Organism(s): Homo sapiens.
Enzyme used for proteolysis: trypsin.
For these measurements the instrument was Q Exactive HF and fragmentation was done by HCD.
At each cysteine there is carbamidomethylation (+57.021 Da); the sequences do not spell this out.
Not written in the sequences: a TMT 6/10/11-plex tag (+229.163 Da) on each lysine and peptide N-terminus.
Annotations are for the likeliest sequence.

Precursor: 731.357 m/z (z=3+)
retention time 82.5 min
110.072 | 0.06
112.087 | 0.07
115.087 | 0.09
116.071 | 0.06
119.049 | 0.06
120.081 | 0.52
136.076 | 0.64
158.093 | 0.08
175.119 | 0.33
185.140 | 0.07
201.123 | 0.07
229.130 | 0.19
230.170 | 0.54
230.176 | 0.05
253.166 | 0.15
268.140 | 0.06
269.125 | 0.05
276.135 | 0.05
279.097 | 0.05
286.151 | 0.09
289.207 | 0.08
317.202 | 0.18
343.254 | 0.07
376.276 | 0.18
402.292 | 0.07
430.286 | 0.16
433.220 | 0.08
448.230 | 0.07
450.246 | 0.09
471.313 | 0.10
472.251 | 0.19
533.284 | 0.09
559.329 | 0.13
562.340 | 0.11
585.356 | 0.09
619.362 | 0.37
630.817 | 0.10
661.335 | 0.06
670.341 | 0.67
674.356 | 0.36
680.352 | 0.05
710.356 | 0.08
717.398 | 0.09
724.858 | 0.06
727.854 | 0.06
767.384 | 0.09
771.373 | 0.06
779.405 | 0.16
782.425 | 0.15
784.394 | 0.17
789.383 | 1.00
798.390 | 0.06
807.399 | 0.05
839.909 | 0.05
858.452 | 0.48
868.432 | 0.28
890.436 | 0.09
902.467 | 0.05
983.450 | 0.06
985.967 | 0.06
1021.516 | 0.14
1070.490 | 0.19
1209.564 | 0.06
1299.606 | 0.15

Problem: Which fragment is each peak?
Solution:
112.087 R-NH3 immonium
120.081 F immonium
158.093 y1-NH3
175.119 y1
230.170 whole tag
286.151 y2-NH3
289.207 a1
317.202 b1
402.292 a2
430.286 b2
433.220 y3-NH3
450.246 y3
472.251 internal-DIRS
533.284 y4-CH4SO
559.329 b3
630.817 b9^2
674.356 b4
680.352 y5-CH4SO
724.858 b11^2
767.384 y6-CH4SO
771.373 b5-H2O
789.383 b5
798.390 b12^2
868.432 y7-CH4SO
902.467 b6
1070.490 y9-CH4SO

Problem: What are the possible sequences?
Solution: SLEDDIRSDTSFM[+15.9949]FQR
Chance of being right: 0.99

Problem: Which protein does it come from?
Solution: Annexin A4 (ANXA4, P09525), residues 135 to 150.

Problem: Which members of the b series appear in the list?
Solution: b1, b2, b3, b4, b5, b6, b9, b11 and b12.

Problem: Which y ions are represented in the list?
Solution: y1 and y3.